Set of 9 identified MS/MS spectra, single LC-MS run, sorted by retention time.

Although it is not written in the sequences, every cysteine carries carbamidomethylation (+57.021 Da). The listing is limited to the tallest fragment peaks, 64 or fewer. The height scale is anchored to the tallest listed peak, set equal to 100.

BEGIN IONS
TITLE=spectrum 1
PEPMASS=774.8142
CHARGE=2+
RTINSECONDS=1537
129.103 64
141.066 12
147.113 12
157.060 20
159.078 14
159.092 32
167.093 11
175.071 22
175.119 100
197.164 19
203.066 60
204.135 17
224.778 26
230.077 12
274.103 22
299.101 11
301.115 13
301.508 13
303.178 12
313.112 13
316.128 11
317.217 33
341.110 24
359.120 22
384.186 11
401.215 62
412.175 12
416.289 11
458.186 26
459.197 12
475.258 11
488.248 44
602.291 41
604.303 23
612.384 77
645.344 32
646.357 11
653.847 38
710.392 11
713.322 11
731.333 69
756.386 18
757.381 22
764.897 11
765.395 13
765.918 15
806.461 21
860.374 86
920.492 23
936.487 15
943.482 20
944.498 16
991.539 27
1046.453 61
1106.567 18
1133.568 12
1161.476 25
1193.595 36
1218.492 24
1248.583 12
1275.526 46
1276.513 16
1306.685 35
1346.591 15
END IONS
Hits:
* SDAGGDWEENSPER [almost certain, 99%]
PTMs: none | Error: +0.9 ppm | Bond coverage: 11 of 13
Peak labels:
ion	m/z
immonium W	159.092
a2	175.071
y1	175.119
b2	203.066
int GGD	230.077
b3	274.103
int DAGG	301.115
b4-H2O	313.112
int WE	316.128
y3-NH3	384.186
y3	401.215
y4	488.248
y5	602.291
y6-H2O	713.322
y6	731.333
y7	860.374
y8	1046.453
y9	1161.476
y10	1218.492
y11	1275.526

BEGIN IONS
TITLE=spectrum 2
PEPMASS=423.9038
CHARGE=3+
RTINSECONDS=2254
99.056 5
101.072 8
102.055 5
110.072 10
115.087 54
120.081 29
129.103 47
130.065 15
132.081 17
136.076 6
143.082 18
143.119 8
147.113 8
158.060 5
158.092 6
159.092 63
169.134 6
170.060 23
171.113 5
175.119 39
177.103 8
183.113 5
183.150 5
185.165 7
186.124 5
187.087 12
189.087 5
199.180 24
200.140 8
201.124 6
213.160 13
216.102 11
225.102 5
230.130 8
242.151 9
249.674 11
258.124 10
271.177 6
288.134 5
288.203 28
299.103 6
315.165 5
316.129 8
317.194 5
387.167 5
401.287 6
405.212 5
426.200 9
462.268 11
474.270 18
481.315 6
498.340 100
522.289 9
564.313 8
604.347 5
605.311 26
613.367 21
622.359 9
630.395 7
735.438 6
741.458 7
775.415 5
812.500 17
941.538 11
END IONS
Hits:
* AAWEAKDPILR [almost certain, 99%]
PTMs: none | Error: +1.5 ppm | Bond coverage: 9 of 10 | Taxon: Streptomyces peucetius
Peak labels:
ion	m/z
immonium E	102.055
a2	115.087
b2	143.082
y1-NH3	158.092
immonium W	159.092
y1	175.119
int AK	200.140
int AW-CO	230.130
y4++	249.674
int AW	258.124
y2-NH3	271.177
int WE-CO	288.134
y2	288.203
int AKD	315.165
int WE	316.129
int AWE	387.167
y3	401.287
y8-H2O++	462.268
y4-NH3	481.315
y4	498.340
y9++	564.313
y5	613.367
y6	741.458
y7	812.500
y8	941.538

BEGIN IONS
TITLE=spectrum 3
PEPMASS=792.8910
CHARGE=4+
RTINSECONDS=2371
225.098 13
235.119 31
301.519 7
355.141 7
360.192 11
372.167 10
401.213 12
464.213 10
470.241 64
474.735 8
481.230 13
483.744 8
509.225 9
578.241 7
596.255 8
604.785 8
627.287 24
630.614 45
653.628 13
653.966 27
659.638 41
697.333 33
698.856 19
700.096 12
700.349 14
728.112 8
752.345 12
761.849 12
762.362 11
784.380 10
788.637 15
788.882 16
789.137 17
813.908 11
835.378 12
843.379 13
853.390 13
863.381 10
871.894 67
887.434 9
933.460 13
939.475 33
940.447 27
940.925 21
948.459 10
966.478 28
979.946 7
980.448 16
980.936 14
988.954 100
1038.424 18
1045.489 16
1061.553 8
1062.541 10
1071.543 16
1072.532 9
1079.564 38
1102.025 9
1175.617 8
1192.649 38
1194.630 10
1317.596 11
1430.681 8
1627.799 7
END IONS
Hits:
* WGQHSGVTLLLPHGYEGQGPDHSSARPER [almost certain, 99%]
PTMs: none | Error: +2.0 ppm | Bond coverage: 16 of 28 | Taxon: Streptomyces peucetius
Peak labels:
ion	m/z
int HS	225.098
int PH	235.119
b3-NH3	355.141
b3	372.167
y3	401.213
y8++	470.241
b9-H2O++	474.735
a4	481.230
b9++	483.744
b4	509.225
b5-H2O	578.241
b5	596.255
y11++	604.785
y17+++	627.287
y18+++	659.638
y13++	697.333
y26++++	700.096
y26++++ M+1	700.349
b7	752.345
y14++	761.849
parent-NH3++++	788.637
parent-NH3++++ M+1	788.882
parent-NH3++++ M+2	789.137
b8-H2O	835.378
y15++	843.379
b8	853.390
y16-NH3++	863.381
y16++	871.894
y25+++	887.434
y8	939.475
b9-H2O	948.459
b9	966.478
y18-H2O++	979.946
y18-NH3++	980.448
y18++	988.954
y19++	1045.489
b10-H2O	1061.553
b10-NH3	1062.541
b10	1079.564
y20++	1102.025
b11-NH3	1175.617
b11	1192.649

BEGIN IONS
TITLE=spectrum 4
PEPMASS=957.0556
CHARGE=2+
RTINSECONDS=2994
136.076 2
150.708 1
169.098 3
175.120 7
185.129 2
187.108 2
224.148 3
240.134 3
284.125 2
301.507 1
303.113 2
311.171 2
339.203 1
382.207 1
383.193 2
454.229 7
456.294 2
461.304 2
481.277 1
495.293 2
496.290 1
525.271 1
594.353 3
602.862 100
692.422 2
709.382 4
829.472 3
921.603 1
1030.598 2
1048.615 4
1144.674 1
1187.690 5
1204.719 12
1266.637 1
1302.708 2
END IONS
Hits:
* IAAPAAVDPGEVLPRPLAR [highly likely, 90%]
PTMs: none | Error: +3.8 ppm | Bond coverage: 7 of 18 | Taxon: Streptomyces peucetius
Peak labels:
ion	m/z
int AP	169.098
y1	175.120
b2	185.129
int AAP	240.134
int PGE	284.125
int AAPA	311.171
int PAAV	339.203
int AVDP	383.193
int PAAVD	454.229
y4	456.294
b6	495.293
y11++	602.862
y6-NH3	692.422
b8	709.382
y16++	829.472
y8	921.603
y11-NH3	1187.690
y11	1204.719
y12-NH3	1302.708

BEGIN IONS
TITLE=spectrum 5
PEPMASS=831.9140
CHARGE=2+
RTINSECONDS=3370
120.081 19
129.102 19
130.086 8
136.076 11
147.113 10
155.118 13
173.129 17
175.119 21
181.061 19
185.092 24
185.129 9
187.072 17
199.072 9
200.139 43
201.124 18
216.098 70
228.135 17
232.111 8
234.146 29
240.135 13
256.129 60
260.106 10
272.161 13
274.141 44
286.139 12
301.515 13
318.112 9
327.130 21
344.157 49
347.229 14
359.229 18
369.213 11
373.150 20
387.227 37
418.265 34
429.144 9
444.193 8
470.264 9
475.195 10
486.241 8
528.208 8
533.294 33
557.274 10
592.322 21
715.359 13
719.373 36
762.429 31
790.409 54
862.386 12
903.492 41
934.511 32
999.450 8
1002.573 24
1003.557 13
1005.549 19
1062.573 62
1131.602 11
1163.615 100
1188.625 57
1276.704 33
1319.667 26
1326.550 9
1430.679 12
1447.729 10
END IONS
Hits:
* SQQMGEVLAWDALSK [almost certain, 99%]
PTMs: none | Error: +3.1 ppm | Bond coverage: 13 of 14 | Taxon: Streptomyces peucetius
Peak labels:
ion	m/z
y1-H2O	129.102
y1-NH3	130.086
y1	147.113
b2-NH3	199.072
b2	216.098
y2	234.146
int ALS	272.161
int GEV	286.139
int MGE	318.112
b3-NH3	327.130
b3	344.157
y3	347.229
int AWD	373.150
y4	418.265
b4	475.195
y5	533.294
y13-H2O++	715.359
y6	719.373
y7	790.409
y8	903.492
y9	1002.573
y10	1131.602
y11	1188.625
y12	1319.667
y13	1447.729

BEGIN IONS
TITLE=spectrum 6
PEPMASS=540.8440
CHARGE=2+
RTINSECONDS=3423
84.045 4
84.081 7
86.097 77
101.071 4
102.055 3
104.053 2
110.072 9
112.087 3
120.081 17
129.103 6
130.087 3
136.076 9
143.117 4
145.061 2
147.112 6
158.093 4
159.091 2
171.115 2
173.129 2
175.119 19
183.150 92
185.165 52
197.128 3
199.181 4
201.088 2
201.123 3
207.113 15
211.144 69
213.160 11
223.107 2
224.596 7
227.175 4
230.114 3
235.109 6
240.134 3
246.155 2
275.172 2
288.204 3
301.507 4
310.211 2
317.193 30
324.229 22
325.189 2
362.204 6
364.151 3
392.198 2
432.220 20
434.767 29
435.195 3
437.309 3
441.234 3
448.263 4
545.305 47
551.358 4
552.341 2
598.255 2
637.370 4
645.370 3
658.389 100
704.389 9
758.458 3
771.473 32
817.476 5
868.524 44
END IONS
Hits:
* LVPLLLDAAR [almost certain, 99%]
PTMs: none | Error: +2.9 ppm | Bond coverage: 8 of 9 | Taxon: Streptomyces peucetius
Peak labels:
ion	m/z
immonium L/I	86.097
immonium R-NH3	112.087
y1-NH3	158.093
y1	175.119
int PL-CO	183.150
a2	185.165
int VP	197.128
int LL-CO	199.181
int PL	211.144
b2	213.160
int LL	227.175
y2	246.155
b3	310.211
y3	317.193
int PLL	324.229
y4	432.220
y8++	434.767
int PLLL	437.309
y5	545.305
int PLLLD	552.341
y6	658.389
y7	771.473
y8	868.524

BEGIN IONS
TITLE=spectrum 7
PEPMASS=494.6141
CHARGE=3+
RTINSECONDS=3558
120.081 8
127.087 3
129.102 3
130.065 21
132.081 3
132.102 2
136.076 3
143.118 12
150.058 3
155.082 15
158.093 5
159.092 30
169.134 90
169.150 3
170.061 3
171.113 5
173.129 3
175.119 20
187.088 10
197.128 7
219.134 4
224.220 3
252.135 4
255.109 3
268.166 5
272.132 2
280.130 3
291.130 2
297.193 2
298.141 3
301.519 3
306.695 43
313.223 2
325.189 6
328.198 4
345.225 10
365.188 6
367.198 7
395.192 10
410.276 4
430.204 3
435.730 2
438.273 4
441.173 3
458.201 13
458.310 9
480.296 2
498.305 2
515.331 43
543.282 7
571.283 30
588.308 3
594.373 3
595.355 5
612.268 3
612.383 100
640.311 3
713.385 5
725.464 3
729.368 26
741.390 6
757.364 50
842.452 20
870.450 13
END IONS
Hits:
* DRGELWLPGLGIR [almost certain, 99%]
PTMs: none | Error: +3.7 ppm | Bond coverage: 9 of 12 | Taxon: Streptomyces peucetius
Peak labels:
ion	m/z
int PG-CO	127.087
int GL-CO	143.118
int PG	155.082
y1-NH3	158.093
immonium W	159.092
int GL	171.113
y1	175.119
b2-NH3	255.109
int LPG	268.166
b2	272.132
y6++	306.695
int PGLG	325.189
y3-NH3	328.198
y3	345.225
a4	430.204
b7++	435.730
int PGLGI	438.273
b4-NH3	441.173
b4	458.201
y4	458.310
y5-NH3	498.305
y5	515.331
b5	571.283
y6-NH3	595.355
y6	612.383
y7	725.464
a6	729.368
b6	757.364
a7	842.452
b7	870.450

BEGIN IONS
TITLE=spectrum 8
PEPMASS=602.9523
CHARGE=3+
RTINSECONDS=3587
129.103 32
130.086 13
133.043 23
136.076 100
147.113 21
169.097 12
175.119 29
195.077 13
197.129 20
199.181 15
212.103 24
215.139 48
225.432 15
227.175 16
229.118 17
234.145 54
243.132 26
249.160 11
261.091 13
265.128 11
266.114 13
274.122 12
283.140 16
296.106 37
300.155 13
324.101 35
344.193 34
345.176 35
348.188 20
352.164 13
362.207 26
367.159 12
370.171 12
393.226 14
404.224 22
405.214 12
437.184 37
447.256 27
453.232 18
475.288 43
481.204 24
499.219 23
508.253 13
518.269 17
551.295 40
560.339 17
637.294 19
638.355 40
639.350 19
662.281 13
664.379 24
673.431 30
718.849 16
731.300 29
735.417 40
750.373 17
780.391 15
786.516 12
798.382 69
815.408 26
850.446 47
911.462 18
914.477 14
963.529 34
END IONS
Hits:
* NPASEYSFLCYLQSK [almost certain, 99%]
PTMs: only the fixed ones | Error: +3.1 ppm | Bond coverage: 12 of 14
Peak labels:
ion	m/z
y1-H2O	129.103
y1-NH3	130.086
immonium C(cam)	133.043
immonium Y	136.076
y1	147.113
int PA	169.097
b2-NH3	195.077
b2	212.103
y2	234.145
b3-H2O	265.128
b3-NH3	266.114
int LC	274.122
b3	283.140
int CY-CO	296.106
int CY	324.101
y3-H2O	344.193
y3-NH3	345.176
b4-H2O	352.164
y3	362.207
b4	370.171
int YLQ	405.214
int LCY	437.184
y4	475.288
b5-H2O	481.204
b5	499.219
y5	638.355
b6	662.281
b7-H2O	731.300
y6	798.382
y7	911.462
Further peaks fit a co-eluting peptide: ELLDALFTQR [z=2] - y1 175.119, b2 243.132, y3 404.224, y4 551.295, y5 664.379, y6 735.417, y7 850.446, y8 963.529

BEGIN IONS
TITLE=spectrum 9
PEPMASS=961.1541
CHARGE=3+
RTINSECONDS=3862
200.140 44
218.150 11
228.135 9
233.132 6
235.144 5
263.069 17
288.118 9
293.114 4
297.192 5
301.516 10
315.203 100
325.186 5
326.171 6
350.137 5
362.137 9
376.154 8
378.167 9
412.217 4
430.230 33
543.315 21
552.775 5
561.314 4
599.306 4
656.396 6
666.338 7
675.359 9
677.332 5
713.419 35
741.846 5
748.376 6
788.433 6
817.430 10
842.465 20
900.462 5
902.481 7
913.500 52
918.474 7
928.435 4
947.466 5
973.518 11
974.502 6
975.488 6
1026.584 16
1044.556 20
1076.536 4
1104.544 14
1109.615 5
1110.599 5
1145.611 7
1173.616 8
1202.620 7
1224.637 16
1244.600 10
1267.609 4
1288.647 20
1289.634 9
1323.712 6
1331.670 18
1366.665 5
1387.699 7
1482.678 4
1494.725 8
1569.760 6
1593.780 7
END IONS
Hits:
* NLPVGHGLNAATGEYVDM(+15.99)IAEGIIDPAK [almost certain, 99%]
PTMs: oxidation on M18 | Error: +2.7 ppm | Bond coverage: 22 of 27 | Taxon: Streptomyces peucetius
Peak labels:
ion	m/z
a2	200.140
y2	218.150
b2	228.135
int DM(+15.99)	263.069
int TGE	288.118
int EY	293.114
a3	297.192
y3	315.203
b3	325.186
int IDP	326.171
int GEY	350.137
int VDM(+15.99)	362.137
int DM(+15.99)I	376.154
int YVD	378.167
y4-H2O	412.217
y4	430.230
y5	543.315
int PVGHGL	561.314
y6	656.396
b14++	666.338
b7	675.359
y7	713.419
b8	788.433
y8	842.465
b9	902.481
y9	913.500
b18++	928.435
b10	973.518
y10	1026.584
b11	1044.556
y11-CH4SO	1109.615
b12	1145.611
y11	1173.616
b13	1202.620
y12	1288.647
y13-CH4SO	1323.712
b14	1331.670
y13	1387.699
b15	1494.725
b16	1593.780

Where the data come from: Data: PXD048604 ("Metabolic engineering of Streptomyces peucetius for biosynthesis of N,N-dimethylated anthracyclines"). Taxonomy: Streptomyces peucetius subsp. caesius. Peptides were generated by digestion with trypsin. MS instrument: Q Exactive HF | fragmentation: HCD.